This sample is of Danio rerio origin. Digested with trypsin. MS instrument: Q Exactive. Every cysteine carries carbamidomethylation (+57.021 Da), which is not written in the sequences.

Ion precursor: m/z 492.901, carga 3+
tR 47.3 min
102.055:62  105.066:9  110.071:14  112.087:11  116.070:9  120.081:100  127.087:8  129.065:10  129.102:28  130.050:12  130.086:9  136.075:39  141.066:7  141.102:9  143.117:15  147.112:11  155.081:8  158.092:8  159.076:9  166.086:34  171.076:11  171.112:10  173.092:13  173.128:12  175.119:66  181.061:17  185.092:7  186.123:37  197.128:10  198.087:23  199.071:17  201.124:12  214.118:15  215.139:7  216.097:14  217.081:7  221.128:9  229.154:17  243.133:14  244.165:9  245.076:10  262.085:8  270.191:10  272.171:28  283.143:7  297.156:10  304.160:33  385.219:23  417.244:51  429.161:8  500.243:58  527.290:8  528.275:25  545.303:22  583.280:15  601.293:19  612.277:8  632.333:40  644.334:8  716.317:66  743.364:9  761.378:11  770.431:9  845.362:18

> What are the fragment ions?
175.119: y(1); 304.160: y(2); 417.244: y(3); 545.303: y(4); 632.333: y(5); 761.378: y(6); 270.191: b(2); 385.219: b(3); 500.243: b(4); 601.293: b(5); 716.317: b(6); 845.362: b(7); 158.092: y(1)-NH3; 527.290: y(4)-H2O; 528.275: y(4)-NH3; 743.364: y(6)-H2O; 127.087: b(2)-NH3^2; 583.280: b(5)-H2O; 102.055: immonium E; 112.087: immonium R-NH3

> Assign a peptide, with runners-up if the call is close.
RLDDTDESQLER
Reliability: almost certain, 99%

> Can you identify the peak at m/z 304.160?
The signal at m/z 304.160 is annotated y(2): the last 2 residues (ER), charge 1+.

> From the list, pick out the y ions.
y1, y2, y3, y4, y5 and y6.

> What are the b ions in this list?
b2, b3, b4, b5, b6 and b7.

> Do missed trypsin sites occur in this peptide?
1 found, after R1.